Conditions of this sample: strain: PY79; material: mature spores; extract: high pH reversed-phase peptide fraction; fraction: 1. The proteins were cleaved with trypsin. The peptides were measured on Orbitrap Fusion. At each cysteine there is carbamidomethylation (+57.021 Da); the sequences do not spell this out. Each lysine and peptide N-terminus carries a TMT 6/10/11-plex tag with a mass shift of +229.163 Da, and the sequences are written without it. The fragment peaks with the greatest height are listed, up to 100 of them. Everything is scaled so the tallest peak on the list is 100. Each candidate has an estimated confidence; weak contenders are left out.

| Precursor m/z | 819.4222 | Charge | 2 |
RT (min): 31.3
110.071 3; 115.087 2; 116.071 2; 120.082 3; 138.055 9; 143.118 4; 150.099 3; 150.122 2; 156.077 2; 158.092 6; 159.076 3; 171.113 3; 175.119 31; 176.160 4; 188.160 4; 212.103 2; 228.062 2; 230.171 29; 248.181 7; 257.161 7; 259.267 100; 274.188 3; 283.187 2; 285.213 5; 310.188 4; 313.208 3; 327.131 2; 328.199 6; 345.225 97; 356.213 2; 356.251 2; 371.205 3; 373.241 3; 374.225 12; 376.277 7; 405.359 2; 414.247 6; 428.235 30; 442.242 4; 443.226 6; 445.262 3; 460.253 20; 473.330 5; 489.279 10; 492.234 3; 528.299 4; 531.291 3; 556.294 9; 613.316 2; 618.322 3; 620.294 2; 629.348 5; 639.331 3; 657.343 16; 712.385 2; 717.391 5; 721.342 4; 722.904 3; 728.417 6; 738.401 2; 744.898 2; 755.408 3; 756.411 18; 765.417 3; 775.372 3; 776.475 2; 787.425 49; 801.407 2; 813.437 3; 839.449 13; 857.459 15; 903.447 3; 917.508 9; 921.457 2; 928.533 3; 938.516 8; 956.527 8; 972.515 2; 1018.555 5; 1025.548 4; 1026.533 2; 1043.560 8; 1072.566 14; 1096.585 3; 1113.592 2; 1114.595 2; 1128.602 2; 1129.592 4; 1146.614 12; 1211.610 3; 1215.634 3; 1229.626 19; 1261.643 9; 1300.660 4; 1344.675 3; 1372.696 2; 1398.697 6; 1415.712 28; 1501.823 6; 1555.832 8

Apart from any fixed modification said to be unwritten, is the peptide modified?
Yep: oxidation on M1 and deamidation on N10.

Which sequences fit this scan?
* M(ox)DQTVTVSAN(deam)AVR | 99%

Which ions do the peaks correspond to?
y1-NH3 (158.092) | y1 (175.119) | cleaved tag (230.171) | y2-NH3 (257.161) | y2 (274.188) | y3-NH3 (328.199) | y3 (345.225) | b2-CH4SO (428.235) | y4-H2O (442.242) | y4-NH3 (443.226) | y4 (460.253) | b2 (492.234) | y5 (531.291) | b3-CH4SO (556.294) | y6 (618.322) | b3 (620.294) | b4-CH4SO (657.343) | y7 (717.391) | b4 (721.342) | b5-CH4SO (756.411) | precursor-CH4SO++ (787.425) | y8-NH3 (801.407) | b6-CH4SO (857.459) | b6-H2O (903.447) | y9 (917.508) | b6 (921.457) | b7-CH4SO (956.527) | y10 (1018.555) | b8-CH4SO (1043.560) | b9-CH4SO (1114.595) | y11-H2O (1128.602) | y11-NH3 (1129.592) | y11 (1146.614) | b10-CH4SO (1229.626) | y12 (1261.643) | b11-CH4SO (1300.660)

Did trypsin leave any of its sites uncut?
No missed sites.

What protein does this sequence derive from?
D-alanyl-D-alanine carboxypeptidase DacB (dacB, P35150), residues 76 to 88.